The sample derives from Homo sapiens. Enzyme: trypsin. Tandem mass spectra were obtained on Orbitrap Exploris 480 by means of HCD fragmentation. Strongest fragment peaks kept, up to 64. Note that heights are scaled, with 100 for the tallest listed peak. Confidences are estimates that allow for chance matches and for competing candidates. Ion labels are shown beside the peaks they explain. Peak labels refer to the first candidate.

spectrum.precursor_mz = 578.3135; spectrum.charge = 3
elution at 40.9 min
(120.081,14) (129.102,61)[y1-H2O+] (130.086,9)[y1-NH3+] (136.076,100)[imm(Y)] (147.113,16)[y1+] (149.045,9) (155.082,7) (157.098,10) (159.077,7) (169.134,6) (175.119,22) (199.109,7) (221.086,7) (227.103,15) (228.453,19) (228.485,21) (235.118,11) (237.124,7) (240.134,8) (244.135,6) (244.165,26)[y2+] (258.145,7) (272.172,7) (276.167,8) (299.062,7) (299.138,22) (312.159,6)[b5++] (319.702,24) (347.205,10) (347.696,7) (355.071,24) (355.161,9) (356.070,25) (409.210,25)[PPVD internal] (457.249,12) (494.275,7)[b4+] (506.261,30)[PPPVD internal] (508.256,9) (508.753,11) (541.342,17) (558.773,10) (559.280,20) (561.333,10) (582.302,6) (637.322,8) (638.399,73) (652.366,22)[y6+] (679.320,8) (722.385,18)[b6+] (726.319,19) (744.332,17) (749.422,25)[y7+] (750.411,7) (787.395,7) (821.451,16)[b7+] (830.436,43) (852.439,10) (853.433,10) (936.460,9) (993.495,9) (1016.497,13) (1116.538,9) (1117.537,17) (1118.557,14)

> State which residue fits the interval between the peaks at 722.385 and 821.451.
The interval measures 99.066 and matches valine (V), residue mass 99.068.

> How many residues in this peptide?
It has 15 residues.

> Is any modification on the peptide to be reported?
Nope.

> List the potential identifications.
KHIDEVVYPPPVDPK
Assignment confidence: confident, 99%
Also possible: none in contention

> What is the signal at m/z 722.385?
Peak at m/z 722.385, assigned b6+: the first 6 residues (KHIDEV), charge 1+.

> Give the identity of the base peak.
At m/z 136.076 the ion is imm(Y), which denotes the immonium ion of tyrosine.